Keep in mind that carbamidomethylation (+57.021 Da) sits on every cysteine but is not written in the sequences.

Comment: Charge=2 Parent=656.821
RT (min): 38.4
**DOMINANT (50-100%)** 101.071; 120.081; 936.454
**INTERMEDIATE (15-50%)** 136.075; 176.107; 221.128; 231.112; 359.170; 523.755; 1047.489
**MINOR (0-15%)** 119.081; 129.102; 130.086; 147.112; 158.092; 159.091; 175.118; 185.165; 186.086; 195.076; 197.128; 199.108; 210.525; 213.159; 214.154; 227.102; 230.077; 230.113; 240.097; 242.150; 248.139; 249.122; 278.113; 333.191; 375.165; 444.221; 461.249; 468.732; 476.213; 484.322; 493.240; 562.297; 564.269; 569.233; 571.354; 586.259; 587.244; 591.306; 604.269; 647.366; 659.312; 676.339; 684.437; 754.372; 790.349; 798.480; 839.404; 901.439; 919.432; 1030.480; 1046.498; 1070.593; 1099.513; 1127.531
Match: FTQPYNTQWK
Conf.: very strong, 99%
Chemical formula: C62H85N15O17 | Theoretical neutral mass: 1311.6248 Da | Cleavages seen: 8 of 9 | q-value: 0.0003 | Observed mass: 1311.627 Da | Order taken from the database: F1-T2
Peak assignments:
101.071 immonium Q
120.081 immonium F
129.102 y(1)-H2O
130.086 y(1)-NH3
136.075 immonium Y
147.112 y(1)
159.091 immonium W
221.128 a(2)
230.113 internal TQ
231.112 b(2)-H2O
249.122 b(2)
278.113 internal YN
333.191 y(2)
359.170 b(3)-H2O
375.165 internal PYN
444.221 y(3)-NH3
461.249 y(3)
468.732 y(7)++
476.213 internal PYNT
523.755 y(8)-H2O++
562.297 y(4)
604.269 internal PYNTQ
659.312 y(5)-NH3
676.339 y(5)
790.349 internal PYNTQW
839.404 y(6)
919.432 y(7)-NH3
936.454 y(7)
1046.498 y(8)-H2O
1047.489 y(8)-NH3

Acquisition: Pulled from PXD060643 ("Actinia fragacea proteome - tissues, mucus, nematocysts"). The sample comes from Actinia fragacea. Sample conditions: material: nematocysts; extract: SDT buffer protein extract, trypsin digest. The enzyme used for digestion was trypsin. Recorded on Q Exactive HF.